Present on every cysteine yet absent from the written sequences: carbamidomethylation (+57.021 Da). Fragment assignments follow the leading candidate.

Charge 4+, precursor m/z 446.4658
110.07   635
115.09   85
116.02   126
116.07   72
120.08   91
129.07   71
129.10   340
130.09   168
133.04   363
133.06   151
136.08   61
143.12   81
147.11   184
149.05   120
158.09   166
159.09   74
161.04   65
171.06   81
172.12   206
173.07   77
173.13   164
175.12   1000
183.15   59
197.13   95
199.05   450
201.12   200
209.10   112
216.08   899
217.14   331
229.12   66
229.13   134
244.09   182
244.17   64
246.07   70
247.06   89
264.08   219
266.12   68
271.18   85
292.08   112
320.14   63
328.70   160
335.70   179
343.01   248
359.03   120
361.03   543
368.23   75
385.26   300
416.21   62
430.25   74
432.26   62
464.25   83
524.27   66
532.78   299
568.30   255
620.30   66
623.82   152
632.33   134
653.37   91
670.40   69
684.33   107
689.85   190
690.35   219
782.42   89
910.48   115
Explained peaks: 110.07 = H immonium | 133.04 = a1 | 158.09 = y1-NH3 | 175.12 = y1 | 201.12 = int(ID-CO) | 209.10 = int(AH) | 229.12 = int(ID) | 244.09 = int(DQ) | 264.08 = a2 | 266.12 = int(HQ) | 271.18 = y4^2 | 292.08 = b2 | 335.70 = y5^2 | 368.23 = y3-NH3 | 385.26 = y3 | 464.25 = y7^2 | 524.27 = y8-NH3^2 | 532.78 = y8^2 | 568.30 = y9^2 | 623.82 = y10-NH3^2 | 632.33 = y10^2 | 653.37 = y5-NH3 | 670.40 = y5 | 689.85 = y11^2 | 690.35 = y11^2 M+1 | 782.42 = y6-NH3 | 910.48 = y7-NH3
Proposed peptide: CMIDQAHQEERPIR (99%)
Calculated monoisotopic mass: 1781.8301 Da
Matched intensity: 48%
Cleavages seen: 10 of 13
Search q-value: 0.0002
Source protein: Eukaryotic translation initiation factor 3 subunit K (Eif3k, Q9DBZ5)
Organism: Mus musculus
Neutral mass: 1781.834 Da
Order taken from the database: C1-M2, Q8-E9, P12-I13

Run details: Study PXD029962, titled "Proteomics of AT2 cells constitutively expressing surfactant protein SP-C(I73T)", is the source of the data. Organism: Mus musculus. The proteins were cleaved with trypsin. Fragment spectra were generated by HCD and measured on Q Exactive HF.